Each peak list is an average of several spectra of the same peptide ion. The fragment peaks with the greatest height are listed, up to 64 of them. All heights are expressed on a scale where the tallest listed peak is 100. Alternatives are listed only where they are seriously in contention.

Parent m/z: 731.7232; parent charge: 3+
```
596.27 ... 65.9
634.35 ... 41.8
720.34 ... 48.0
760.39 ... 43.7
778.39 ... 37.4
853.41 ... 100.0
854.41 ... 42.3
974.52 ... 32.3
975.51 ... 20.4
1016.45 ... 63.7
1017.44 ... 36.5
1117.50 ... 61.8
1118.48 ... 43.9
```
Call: NAPPGAVLVGSITYGTVSTFNK [low]
Peak annotations: y8 = 853.41; y5 = 596.27; y9 = 1016.45; y10 = 1117.50; b8 = 720.34; y10 13C = 1118.48; y8 13C = 854.41; y9 13C = 1017.44

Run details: Sample origin: Zea mays. Fragmentation = HCD. Fragment masses are of low resolution, good to about 0.5 m/z.